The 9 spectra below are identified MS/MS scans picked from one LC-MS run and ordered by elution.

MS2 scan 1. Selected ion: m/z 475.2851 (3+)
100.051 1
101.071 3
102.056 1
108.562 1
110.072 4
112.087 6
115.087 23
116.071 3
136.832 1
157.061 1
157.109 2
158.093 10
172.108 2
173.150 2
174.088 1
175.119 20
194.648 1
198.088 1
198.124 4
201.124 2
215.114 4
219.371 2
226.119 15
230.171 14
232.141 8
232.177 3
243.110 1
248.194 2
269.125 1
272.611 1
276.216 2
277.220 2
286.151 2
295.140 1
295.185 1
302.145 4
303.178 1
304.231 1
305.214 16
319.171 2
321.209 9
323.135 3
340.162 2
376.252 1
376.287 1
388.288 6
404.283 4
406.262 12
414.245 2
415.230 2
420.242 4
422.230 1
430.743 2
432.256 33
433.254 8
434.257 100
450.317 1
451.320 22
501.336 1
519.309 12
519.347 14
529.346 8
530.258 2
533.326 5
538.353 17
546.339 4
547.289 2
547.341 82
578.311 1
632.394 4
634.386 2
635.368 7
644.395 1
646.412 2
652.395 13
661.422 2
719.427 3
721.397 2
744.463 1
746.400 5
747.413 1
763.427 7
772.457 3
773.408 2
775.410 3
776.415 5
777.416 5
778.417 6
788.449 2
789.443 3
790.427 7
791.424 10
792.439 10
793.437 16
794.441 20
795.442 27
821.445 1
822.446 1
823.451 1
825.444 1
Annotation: 101.071 = imm. Q, 102.056 = imm. E, 305.214 = whole tag, 340.162 = int PQN, 406.262 = a1, 430.743 = y5-NH3^2, 434.257 = b1, 451.320 = y1, 519.347 = a2, 538.353 = y2, 547.341 = b2, 634.386 = y3-H2O, 635.368 = y3-NH3, 644.395 = b3, 652.395 = y3, 744.463 = a4, 763.427 = y4-NH3, 772.457 = b4
Assignment: [TMTpro]-ELPQNSK[TMTpro], firm, 98%
Precursor mass error: +0.5 ppm | Share of listed intensity explained: 43%

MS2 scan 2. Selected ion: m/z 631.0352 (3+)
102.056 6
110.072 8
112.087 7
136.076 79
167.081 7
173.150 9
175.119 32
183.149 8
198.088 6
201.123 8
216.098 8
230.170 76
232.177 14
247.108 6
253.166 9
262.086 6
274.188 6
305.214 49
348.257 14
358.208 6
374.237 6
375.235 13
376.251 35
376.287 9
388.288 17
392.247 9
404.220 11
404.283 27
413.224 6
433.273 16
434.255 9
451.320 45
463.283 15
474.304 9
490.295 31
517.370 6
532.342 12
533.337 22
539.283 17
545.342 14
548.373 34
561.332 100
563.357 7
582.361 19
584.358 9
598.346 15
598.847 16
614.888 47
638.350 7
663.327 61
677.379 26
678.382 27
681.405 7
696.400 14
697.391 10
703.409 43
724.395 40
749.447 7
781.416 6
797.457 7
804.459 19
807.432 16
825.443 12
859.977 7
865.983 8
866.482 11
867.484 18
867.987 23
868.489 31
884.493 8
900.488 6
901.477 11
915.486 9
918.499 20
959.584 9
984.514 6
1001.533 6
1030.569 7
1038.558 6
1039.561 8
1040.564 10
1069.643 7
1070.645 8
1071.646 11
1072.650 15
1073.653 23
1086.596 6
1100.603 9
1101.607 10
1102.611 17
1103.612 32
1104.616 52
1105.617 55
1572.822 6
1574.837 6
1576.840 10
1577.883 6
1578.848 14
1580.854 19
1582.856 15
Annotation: 102.056 = imm. E, 112.087 = imm. R-NH3, 305.214 = whole tag, 434.255 = b1, 451.320 = y1, 548.373 = y2, 614.888 = y8^2, 663.327 = b3, 749.447 = y4, 915.486 = b5-NH3, 959.584 = y6
Assignment: [TMTpro]-ENDIRPISNPK[TMTpro], good, 90%
Precursor mass error: +0.9 ppm | Share of listed intensity explained: 16%
Further peaks fit a co-eluting peptide: [TMTpro]-AGGAYTM[Oxidation]NTASAVTVR (3+, m/z 630.66): 175.119 = y1, 274.188 = y2, 375.235 = y3, 433.273 = b2, 474.304 = y4, 490.295 = b3, 545.342 = y5, 561.332 = b4, 703.409 = y7, 724.395 = b5, 804.459 = y8, 825.443 = b6, 918.499 = y9

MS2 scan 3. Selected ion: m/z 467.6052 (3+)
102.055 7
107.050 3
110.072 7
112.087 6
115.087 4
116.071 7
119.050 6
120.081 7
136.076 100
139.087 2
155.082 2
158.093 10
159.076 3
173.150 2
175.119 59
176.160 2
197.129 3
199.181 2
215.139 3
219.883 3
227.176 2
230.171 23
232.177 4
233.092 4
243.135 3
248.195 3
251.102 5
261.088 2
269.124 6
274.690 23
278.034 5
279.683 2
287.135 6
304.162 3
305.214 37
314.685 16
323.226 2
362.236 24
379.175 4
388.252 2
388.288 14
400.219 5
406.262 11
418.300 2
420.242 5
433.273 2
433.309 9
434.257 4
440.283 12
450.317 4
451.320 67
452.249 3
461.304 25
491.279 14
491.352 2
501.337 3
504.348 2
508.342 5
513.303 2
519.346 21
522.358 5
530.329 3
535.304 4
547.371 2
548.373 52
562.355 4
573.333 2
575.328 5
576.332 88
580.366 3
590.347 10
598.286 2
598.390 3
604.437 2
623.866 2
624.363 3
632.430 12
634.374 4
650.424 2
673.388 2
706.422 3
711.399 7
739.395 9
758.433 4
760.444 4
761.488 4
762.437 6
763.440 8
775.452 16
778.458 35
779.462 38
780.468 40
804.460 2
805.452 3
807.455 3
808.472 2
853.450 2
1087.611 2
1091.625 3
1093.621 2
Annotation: 136.076 = imm. Y, 274.690 = y2^2, 305.214 = whole tag, 362.236 = b1, 433.309 = a2, 451.320 = y1, 461.304 = b2, 548.373 = y2, 576.332 = b3, 711.399 = a4, 739.395 = b4
Assignment: [TMTpro]-GVDYNPK[TMTpro], firm, 98%
Precursor mass error: -1.3 ppm | Share of listed intensity explained: 43%

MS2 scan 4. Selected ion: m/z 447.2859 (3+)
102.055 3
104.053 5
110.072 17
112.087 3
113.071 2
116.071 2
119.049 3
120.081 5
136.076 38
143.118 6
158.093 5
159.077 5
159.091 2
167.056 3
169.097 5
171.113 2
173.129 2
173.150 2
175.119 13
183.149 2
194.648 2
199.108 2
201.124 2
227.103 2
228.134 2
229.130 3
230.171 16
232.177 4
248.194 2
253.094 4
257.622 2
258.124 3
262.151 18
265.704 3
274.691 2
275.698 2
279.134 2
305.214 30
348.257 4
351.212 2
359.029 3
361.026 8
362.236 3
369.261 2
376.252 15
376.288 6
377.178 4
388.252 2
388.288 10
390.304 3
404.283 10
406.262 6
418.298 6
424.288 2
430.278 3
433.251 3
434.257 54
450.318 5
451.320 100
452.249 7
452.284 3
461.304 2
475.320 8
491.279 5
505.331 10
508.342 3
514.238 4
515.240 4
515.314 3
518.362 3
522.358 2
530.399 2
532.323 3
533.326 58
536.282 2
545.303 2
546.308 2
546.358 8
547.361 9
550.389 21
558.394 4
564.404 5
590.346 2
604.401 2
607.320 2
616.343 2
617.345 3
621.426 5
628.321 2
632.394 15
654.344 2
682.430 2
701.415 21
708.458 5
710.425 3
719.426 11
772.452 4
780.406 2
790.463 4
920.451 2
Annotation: 102.055 = imm. E, 143.118 = int AV-CO, 159.077 = int SA, 171.113 = int AV, 275.698 = y2^2, 305.214 = whole tag, 406.262 = a1, 434.257 = b1, 451.320 = y1, 505.331 = a2, 515.314 = b2-H2O, 533.326 = b2, 550.389 = y2, 604.401 = a3, 621.426 = y3, 632.394 = b3, 701.415 = b4-H2O, 708.458 = y4, 719.426 = b4, 772.452 = b5-H2O, 790.463 = b5
Assignment: [TMTpro]-EVVSAVK[TMTpro], firm, 98%
Precursor mass error: -0.7 ppm | Share of listed intensity explained: 50%

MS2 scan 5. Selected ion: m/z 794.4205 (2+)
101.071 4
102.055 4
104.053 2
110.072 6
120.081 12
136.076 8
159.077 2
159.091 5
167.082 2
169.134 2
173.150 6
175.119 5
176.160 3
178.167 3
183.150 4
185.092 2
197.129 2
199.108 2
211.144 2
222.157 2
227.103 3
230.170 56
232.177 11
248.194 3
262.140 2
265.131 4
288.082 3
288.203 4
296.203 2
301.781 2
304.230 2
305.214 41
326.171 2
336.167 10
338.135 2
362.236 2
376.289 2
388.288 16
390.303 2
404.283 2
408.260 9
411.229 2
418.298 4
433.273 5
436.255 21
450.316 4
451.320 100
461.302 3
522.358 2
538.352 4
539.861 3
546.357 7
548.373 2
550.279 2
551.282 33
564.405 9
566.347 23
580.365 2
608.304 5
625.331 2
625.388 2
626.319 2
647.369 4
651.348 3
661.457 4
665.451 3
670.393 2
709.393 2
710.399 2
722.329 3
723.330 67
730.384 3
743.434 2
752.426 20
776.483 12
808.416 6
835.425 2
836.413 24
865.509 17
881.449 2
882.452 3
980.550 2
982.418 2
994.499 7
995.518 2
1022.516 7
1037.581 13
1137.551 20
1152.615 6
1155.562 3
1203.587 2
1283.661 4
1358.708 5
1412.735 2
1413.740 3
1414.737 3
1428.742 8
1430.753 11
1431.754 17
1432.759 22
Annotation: 104.053 = imm. M, 159.091 = imm. W, 288.082 = int DGD, 305.214 = whole tag, 408.260 = a1, 436.255 = b1, 451.320 = y1, 551.282 = b2, 566.347 = y2, 608.304 = b3, 723.330 = b4, 752.426 = y3, 808.416 = a5, 836.413 = b5, 865.509 = y4
Assignment: [TMTpro]-MDGDLWDK[TMTpro], firm, 99%
Precursor mass error: +0.3 ppm | Share of listed intensity explained: 46%

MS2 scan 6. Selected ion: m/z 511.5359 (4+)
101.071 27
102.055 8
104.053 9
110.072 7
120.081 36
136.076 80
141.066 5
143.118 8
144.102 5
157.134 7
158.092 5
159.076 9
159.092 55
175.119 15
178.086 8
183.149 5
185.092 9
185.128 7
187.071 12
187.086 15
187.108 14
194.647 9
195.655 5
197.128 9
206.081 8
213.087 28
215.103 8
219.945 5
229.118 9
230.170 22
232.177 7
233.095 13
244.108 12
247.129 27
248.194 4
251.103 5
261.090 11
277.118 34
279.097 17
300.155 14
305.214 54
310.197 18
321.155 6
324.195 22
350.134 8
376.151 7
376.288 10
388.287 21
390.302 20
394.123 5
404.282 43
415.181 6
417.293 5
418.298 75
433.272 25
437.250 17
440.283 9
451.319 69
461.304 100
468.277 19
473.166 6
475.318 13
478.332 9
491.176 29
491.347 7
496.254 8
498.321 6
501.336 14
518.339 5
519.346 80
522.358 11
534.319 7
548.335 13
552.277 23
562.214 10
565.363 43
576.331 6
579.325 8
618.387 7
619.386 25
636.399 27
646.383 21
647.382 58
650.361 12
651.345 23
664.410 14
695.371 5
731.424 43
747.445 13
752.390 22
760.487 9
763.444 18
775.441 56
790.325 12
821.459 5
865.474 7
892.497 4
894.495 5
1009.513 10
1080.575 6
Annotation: 136.076 = imm. Y, 300.155 = int DAL, 305.214 = whole tag, 350.134 = int YDA, 376.151 = int PDY, 390.302 = a1, 394.123 = int DYD, 415.181 = int DALD, 418.298 = b1, 451.319 = y1, 491.176 = int PDYD, 491.347 = a2, 501.336 = b2-H2O, 519.346 = b2, 548.335 = y2-NH3, 562.214 = int PDYDA, 565.363 = y2, 618.387 = y3-H2O, 636.399 = y3, 731.424 = b4, 894.495 = b5, 1009.513 = b6
Assignment: [TMTpro]-LTPDYDALDVANK[TMTpro], firm, 99%
Precursor mass error: -1.8 ppm | Share of listed intensity explained: 34%

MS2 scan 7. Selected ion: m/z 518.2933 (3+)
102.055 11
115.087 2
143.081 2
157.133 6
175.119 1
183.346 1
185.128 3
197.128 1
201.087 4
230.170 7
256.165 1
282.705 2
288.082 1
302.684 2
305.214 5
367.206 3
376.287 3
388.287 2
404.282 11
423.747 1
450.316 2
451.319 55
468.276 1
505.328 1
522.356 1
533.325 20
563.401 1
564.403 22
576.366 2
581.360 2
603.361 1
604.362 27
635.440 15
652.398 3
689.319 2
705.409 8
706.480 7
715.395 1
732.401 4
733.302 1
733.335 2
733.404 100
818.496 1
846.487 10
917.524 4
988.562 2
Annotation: 102.055 = imm. E, 175.119 = y1, 305.214 = whole tag, 468.276 = b1, 581.360 = b2, 652.398 = b3, 689.319 = y6
Assignment: [TMTpro]-YLAVLGVENDR, good, 90%
Precursor mass error: -0.0 ppm | Share of listed intensity explained: 7%

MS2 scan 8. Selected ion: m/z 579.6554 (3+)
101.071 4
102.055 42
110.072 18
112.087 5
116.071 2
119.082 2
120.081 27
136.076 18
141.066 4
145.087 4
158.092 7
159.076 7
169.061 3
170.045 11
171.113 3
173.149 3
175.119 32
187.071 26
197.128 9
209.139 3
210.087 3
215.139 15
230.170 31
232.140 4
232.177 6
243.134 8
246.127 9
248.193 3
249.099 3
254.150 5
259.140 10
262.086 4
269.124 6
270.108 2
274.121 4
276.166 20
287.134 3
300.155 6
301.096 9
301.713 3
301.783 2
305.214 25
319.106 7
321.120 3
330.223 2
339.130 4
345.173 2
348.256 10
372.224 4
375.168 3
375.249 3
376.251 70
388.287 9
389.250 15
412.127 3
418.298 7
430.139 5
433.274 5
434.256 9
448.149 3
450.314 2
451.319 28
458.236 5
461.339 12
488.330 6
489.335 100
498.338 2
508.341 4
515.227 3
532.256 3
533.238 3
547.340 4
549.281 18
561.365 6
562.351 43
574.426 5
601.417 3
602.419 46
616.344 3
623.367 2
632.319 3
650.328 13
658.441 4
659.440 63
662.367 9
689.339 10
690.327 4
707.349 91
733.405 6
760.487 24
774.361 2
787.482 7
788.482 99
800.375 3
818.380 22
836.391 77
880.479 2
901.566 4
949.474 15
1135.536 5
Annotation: 102.055 = imm. E, 112.087 = imm. R-NH3, 141.066 = int GT-H2O, 158.092 = y1-NH3, 159.076 = int GT, 169.061 = int GE-H2O, 171.113 = int LG, 175.119 = y1, 187.071 = int GE, 197.128 = int IT-H2O, 215.139 = int IT, 243.134 = int EI, 246.127 = int C[Carbamidomethyl]I-CO, 259.140 = y2-NH3, 262.086 = int TC[Carbamidomethyl], 274.121 = int C[Carbamidomethyl]I, 276.166 = y2, 300.155 = int LGE, 301.096 = int GTC[Carbamidomethyl]-H2O, 305.214 = whole tag, 319.106 = int GTC[Carbamidomethyl], 345.173 = y6-H2O^2, 348.256 = a1, 372.224 = y3-NH3, 375.168 = int TC[Carbamidomethyl]I, 376.251 = b1, 389.250 = y3, 448.149 = int EGTC[Carbamidomethyl], 461.339 = a2, 489.335 = b2, 532.256 = y4-NH3, 549.281 = y4, 574.426 = a3, 602.419 = b3, 632.319 = y5-H2O, 650.328 = y5, 659.440 = b4, 689.339 = y6-H2O, 690.327 = y6-NH3, 707.349 = y6, 760.487 = a5, 788.482 = b5, 818.380 = y7-H2O, 836.391 = y7, 901.566 = b6, 949.474 = y8, 1135.536 = y10
Assignment: [TMTpro]-ALLGEIEGTC[Carbamidomethyl]ITR, firm, 99%
Precursor mass error: -1.1 ppm | Share of listed intensity explained: 73%

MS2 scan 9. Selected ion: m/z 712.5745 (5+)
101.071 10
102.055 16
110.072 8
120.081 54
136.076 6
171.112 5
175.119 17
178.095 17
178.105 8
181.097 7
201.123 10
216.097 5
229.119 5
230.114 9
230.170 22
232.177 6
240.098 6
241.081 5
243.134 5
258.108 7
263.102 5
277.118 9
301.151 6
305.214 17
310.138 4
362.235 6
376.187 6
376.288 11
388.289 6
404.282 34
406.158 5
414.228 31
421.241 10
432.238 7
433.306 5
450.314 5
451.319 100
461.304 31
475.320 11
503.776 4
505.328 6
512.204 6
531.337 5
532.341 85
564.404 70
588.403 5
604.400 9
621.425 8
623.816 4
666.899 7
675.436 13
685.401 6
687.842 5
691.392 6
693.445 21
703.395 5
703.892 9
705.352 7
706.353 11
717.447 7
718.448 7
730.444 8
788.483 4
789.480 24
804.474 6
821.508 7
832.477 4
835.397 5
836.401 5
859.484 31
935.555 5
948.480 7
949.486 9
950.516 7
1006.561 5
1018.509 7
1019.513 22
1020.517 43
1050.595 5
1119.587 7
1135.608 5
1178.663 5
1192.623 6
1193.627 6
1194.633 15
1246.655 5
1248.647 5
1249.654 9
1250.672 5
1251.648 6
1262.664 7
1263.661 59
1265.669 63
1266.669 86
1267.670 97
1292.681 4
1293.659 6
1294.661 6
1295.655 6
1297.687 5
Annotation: 101.071 = imm. Q, 102.055 = imm. E, 120.081 = imm. F, 301.151 = int TQA, 305.214 = whole tag, 362.235 = b1, 376.187 = int LFD, 406.158 = int EFE, 433.306 = a2, 451.319 = y1, 461.304 = b2, 532.341 = b3, 564.404 = y2, 675.436 = y3-H2O, 693.445 = y3, 730.444 = b5, 804.474 = y4-NH3, 821.508 = y4, 859.484 = b6, 935.555 = y5, 1006.561 = b7, 1135.608 = b8, 1262.664 = y8-NH3
Assignment: [TMTpro]-GVAPTEFEEQVTQALFDLENTNQELK[TMTpro], good, 90%
Precursor mass error: -0.7 ppm | Share of listed intensity explained: 36%

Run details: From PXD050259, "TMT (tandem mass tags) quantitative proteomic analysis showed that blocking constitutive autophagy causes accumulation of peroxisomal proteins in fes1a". The sample derives from Arabidopsis thaliana. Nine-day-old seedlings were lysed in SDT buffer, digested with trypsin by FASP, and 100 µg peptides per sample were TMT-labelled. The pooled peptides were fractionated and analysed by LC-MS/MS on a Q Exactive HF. Sample details: material: seedlings; medium: MS solid medium. Proteolysis was carried out with trypsin. Instrument and fragmentation method: Q Exactive HF, HCD.